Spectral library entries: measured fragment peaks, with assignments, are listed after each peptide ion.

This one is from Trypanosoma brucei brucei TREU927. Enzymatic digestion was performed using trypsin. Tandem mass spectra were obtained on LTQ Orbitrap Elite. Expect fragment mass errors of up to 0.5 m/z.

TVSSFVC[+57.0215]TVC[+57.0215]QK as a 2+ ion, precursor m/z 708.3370
417.28;9 (y3-H2O)
421.12;6
435.13;62 (y3)
486.26;11
504.29;28 (b5-H2O)
521.30;9 (y8²⁺)
534.26;19 (y4)
535.25;6 (y4 13C)
539.97;34
585.21;12
599.56;15
603.28;33 (b6-H2O)
608.33;67 (y10²⁺)
621.33;15 (b6)
622.47;15
625.93;13
635.18;23
636.36;12
644.60;7
653.76;14
658.24;14
672.72;7
678.63;9
679.45;7
683.46;17
684.59;8
686.88;23
688.10;8
688.94;7
690.14;34
691.05;21
693.08;16
694.03;27
696.04;29
696.76;11
699.22;36 (prec-H2O²⁺)
700.06;9
748.35;7
749.50;6
759.22;10
777.40;7 (y6-H2O)
778.43;7
791.37;9
795.38;100 (y6)
796.41;14 (y6 13C)
846.56;13
860.45;6
864.42;7 (b8-H2O)
877.53;7 (y7-NH3)
882.51;10 (b8)
894.44;81 (y7)
895.49;8 (y7 13C)
941.36;6
945.61;17
961.91;6
963.55;15 (b9-H2O)
981.56;15 (b9)
982.50;8 (b9 13C)
1041.49;15 (y8)
1042.41;7 (y8 13C)
1046.53;20
1128.56;18 (y9)
1215.58;51 (y10)
1216.56;10 (y10 13C)
Estimated probability: 99%

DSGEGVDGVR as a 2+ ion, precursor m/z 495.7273
169.08;6
175.06;21 (a2 or y1)
203.11;6 (b2)
217.17;7
245.14;6
303.16;12
304.13;17
312.10;5
341.72;7
371.01;5
374.29;6
377.31;6
389.18;15 (b4)
394.81;9 (y8²⁺)
397.24;6
425.26;6
428.09;5 (b5-H2O)
429.28;6
430.40;5
431.50;5
432.30;9
433.24;5
434.28;4
439.59;5
441.12;26
446.25;22 (y4)
447.27;7 (y4 13C)
448.26;11
464.40;4
474.16;4
475.02;8
478.08;14
479.00;16
479.70;6
485.79;5
486.97;100 (prec-H2O²⁺)
488.03;82
488.73;25
527.27;8
528.36;5
545.28;19 (y5 or b6)
546.27;11
547.39;20
548.39;4
558.36;7
559.25;6
569.36;15
602.36;29 (y6)
603.34;13 (y6 13C)
619.31;6
624.80;5
676.46;12
687.38;5
688.32;14
690.39;6
731.38;7 (y7)
747.37;18
748.41;5
788.41;11 (y8)
789.43;5 (y8 13C)
807.48;9
816.40;6 (b9)
864.44;41
865.41;19
Estimated probability: 99%

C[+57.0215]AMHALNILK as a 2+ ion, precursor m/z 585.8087
200.16;8
204.10;9 (a2)
228.08;4
231.99;7
260.15;11 (y2)
269.08;3
299.17;5
312.24;4
363.04;15 (b3)
373.36;4 (y3)
399.33;11
404.89;7
436.63;3
442.42;8
447.53;3
456.31;5
470.43;13 (y8²⁺)
472.30;15 (a4)
487.38;11 (y4)
488.40;5
490.22;3
500.13;11 (b4)
505.93;4
512.32;5
521.49;3
528.53;3
533.79;3
540.38;6
546.86;3
552.53;3
554.53;5
567.43;8
568.42;16
569.25;3
571.24;3 (b5)
576.66;35 (prec-H2O²⁺)
577.38;100
600.27;6
625.43;4
662.52;3
671.49;19 (y6)
672.58;6 (y6 13C)
684.35;7 (b6)
712.49;6
715.24;3
798.27;10 (b7)
799.29;3 (b7 13C)
808.59;21 (y7)
809.57;11 (y7 13C)
872.48;8
873.52;3
894.46;4 (b8-NH3)
895.49;4
896.66;3
911.48;16 (b8)
912.51;8 (b8 13C)
939.58;15 (y8)
940.62;5 (y8 13C)
943.58;9
944.60;5
996.61;4
1007.58;4 (b9-NH3)
1024.49;9 (b9)
1025.62;7 (b9 13C)
Estimated probability: 99%

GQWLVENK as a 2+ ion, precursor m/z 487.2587
158.11;8 (a2)
169.01;11 (b2-NH3)
175.20;7
183.11;37
186.09;23 (b2)
211.13;49
215.12;9
226.19;5
232.13;5
244.18;6 (y2-NH3)
261.13;20 (y2)
279.13;4
303.18;14
313.26;5
314.21;17
320.16;9
327.40;9
341.60;5
342.25;6
355.26;4 (b3-NH3)
372.25;28 (b3 or y3-H2O)
373.32;6
390.22;22 (y3)
393.27;5
394.70;8 (y6²⁺)
401.42;4
419.33;7
427.42;76
441.32;6
449.98;5
452.36;12
456.54;5
457.45;9
458.24;4
464.53;11
465.70;8
468.29;9 (b4-NH3)
469.54;46
470.26;25
471.24;11
472.40;5
477.53;47
478.68;100 (prec-H2O²⁺)
479.29;13
480.67;4
532.37;14
545.43;6
556.42;8
584.38;24 (b5)
585.47;5 (b5 13C)
602.36;30 (y5)
603.45;6 (y5 13C)
633.38;33
653.41;21
654.37;5
694.47;4
713.43;8 (b6)
746.47;5
747.47;4
764.46;95
788.46;61 (y6)
789.51;22 (y6 13C)
827.61;5
877.63;11
Estimated probability: 98%

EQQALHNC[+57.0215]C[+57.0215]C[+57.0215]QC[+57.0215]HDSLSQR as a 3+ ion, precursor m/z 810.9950
244.14;13
339.13;9
368.12;16 (b3-H2O)
371.18;10
408.18;11
439.24;10 (b4-H2O)
454.17;45
455.26;12
539.39;10
550.48;13
560.46;7
567.39;7
578.38;21
590.37;24 (y5)
597.42;6
621.64;8
647.48;9
665.50;18
682.68;9
683.60;8
689.39;8 (b6-H2O)
705.37;14 (y6)
707.41;7 (b6)
719.65;29
725.67;8 (y11²⁺ or y17³⁺)
732.63;6
762.09;14
762.92;13
767.80;6
768.61;7
774.80;7
775.43;15
780.53;10
788.96;9
792.38;19
793.57;79
794.69;9
795.82;6
797.67;8
799.40;100
800.10;22
801.33;7
842.51;10 (y7)
854.53;12
863.05;38 (y13²⁺)
864.01;13
912.41;15 (b14-H2O²⁺)
921.55;13 (b14²⁺)
923.64;7
931.57;86 (y14²⁺)
932.47;19
956.08;6 (b15-H2O²⁺)
988.00;26 (y15²⁺)
988.96;10
1002.44;7 (y8)
1003.63;6
1013.10;11
1023.64;19 (y16²⁺)
1024.51;7
1070.20;6
1079.09;23
1087.47;6 (y17²⁺)
1120.78;7
1129.23;7 (b18²⁺)
Estimated probability: 99%